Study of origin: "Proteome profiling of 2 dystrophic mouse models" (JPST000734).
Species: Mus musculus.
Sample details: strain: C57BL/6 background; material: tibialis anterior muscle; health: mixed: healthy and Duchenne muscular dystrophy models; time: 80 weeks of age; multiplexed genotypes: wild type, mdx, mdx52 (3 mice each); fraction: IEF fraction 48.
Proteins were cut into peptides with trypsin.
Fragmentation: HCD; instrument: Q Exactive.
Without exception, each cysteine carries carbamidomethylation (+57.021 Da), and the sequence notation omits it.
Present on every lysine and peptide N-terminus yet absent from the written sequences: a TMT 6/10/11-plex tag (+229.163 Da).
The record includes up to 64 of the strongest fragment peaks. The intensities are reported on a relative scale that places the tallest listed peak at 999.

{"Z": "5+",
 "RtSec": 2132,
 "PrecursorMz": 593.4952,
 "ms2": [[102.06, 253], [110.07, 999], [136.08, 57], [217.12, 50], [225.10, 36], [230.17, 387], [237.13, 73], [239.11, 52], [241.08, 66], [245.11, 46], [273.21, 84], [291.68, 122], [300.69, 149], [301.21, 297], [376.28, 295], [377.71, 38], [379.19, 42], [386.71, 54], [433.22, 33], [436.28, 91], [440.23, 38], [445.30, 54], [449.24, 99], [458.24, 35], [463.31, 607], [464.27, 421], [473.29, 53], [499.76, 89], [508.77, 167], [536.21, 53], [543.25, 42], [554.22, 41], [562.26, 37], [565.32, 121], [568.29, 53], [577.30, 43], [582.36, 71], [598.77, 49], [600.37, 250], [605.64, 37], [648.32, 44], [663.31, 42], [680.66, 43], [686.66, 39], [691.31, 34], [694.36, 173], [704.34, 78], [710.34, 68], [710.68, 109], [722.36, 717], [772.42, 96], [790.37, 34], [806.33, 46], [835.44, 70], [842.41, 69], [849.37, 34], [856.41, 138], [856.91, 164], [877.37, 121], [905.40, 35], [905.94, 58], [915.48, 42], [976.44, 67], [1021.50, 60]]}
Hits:
* AYEEIADEERFEVHTE(me)GDHSK	90%
Calculated mass: 2962.4350 Da
Precursor error: +1.5 ppm
Matched intensity: 88%
Bond coverage: 14 of 20
Species: Mus musculus
Precursor neutral mass: 2962.440 Da
Annotated peaks:
- 376.28: y1+
- 463.31: y2+
- 600.37: y3+
- 300.69: y3++
- 772.42: y5+
- 386.71: y5++
- 915.48: y6+
- 458.24: y6++
- 508.77: y7++
- 577.30: y8++
- 648.32: y14+++
- 686.66: y15+++
- 710.34: y16+++
- 301.21: b1+
- 464.27: b2+
- 722.36: b4+
- 835.44: b5+
- 1021.50: b7+
- 856.41: b12++
- 905.94: b13++
- 445.30: y2-H2O+
- 582.36: y3-H2O+
- 291.68: y3-H2O++
- 377.71: y5-H2O++
- 449.24: y6-H2O++
- 499.76: y7-H2O++
- 568.29: y8-H2O++
- 704.34: b4-H2O+
- 273.21: a1+
- 436.28: a2+
- 565.32: a3+
- 694.36: a4+
- 217.12: TE(me)-CO internal
- 225.10: HS internal
- 237.13: VH internal
- 239.11: HT internal
- 245.11: TE(me) internal
- 433.22: ERF internal
- 102.06: immonium E
- 110.07: immonium H
- 136.08: immonium Y
- 230.17: intact tag
- 710.68: y16+++ 13C
- 856.91: b12++ 13C